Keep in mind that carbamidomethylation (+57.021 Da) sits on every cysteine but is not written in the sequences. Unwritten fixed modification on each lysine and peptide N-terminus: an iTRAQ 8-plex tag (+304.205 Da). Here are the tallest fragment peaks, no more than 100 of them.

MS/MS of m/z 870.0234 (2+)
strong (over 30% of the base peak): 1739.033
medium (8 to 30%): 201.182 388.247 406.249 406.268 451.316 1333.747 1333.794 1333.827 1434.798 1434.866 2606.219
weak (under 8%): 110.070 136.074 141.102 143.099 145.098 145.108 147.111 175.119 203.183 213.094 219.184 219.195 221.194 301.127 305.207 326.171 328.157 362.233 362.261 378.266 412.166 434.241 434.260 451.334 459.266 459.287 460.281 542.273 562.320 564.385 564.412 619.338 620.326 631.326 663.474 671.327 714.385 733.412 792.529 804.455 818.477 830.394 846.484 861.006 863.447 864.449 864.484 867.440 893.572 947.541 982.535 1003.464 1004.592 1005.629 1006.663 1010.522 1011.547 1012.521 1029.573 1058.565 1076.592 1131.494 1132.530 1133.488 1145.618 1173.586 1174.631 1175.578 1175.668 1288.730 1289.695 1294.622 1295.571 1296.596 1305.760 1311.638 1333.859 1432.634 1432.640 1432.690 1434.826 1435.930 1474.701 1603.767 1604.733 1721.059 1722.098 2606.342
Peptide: TPTEITEVIK
Chance of being right: 99%
Modifications: only the fixed ones
Theoretical neutral mass: 1738.0338 Da
Matched intensity: 16%
Cleavages seen: 7 of 9
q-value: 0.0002
Observed mass: 1738.032 Da
Order not shown by the fragments: P2-E4
Peak annotations: 378.266 (a(1)) | 406.268 (b(1)) | 451.316 (y(1)) | 564.412 (y(2)) | 663.474 (y(3)) | 733.412 (b(4)) | 792.529 (y(4)) | 846.484 (b(5)) | 861.006 (parent-H2O++) | 893.572 (y(5)) | 947.541 (b(6)) | 1006.663 (y(6)) | 1058.565 (b(7)-H2O) | 1076.592 (b(7)) | 1175.668 (b(8)) | 1288.730 (b(9)) | 1333.794 (y(9))

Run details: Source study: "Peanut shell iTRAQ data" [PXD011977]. Material from Arachis hypogaea was analysed. Experimental condition: run type: fraction series; material: shell; extract: high-pH reversed-phase peptide fraction; itraq channels: mixed treatment conditions. Digestion was done with trypsin. Instrument of acquisition: TripleTOF 5600.